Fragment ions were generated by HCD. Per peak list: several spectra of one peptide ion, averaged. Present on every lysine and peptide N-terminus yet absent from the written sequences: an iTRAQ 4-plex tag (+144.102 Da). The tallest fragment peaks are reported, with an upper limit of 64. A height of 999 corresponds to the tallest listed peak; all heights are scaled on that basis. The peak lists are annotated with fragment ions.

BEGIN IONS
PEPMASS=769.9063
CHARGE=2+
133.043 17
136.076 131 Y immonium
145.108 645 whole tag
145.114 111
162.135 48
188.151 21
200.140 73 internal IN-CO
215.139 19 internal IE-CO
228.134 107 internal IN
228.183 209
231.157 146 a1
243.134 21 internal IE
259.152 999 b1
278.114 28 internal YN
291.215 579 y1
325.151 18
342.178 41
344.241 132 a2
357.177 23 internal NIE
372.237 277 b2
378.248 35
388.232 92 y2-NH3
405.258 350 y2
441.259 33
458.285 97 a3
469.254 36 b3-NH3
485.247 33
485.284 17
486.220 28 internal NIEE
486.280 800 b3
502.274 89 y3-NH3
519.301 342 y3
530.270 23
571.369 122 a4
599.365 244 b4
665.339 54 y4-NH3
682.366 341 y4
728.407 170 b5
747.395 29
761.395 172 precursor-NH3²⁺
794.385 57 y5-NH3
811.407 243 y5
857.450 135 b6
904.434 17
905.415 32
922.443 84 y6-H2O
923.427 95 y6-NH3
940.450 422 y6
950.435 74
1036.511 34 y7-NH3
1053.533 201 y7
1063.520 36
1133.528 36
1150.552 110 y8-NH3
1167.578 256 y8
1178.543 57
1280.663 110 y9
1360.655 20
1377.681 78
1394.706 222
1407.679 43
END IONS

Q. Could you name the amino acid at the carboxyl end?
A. Lysine (K)

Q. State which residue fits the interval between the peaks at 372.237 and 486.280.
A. Gap: 114.043 | Match: asparagine (N) | Residue mass: 114.043

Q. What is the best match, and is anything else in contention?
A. NINIEEYNNK 0.99

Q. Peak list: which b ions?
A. b1, b2, b3, b4, b5 and b6.

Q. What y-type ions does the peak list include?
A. y1, y2, y3, y4, y5, y6, y7, y8 and y9.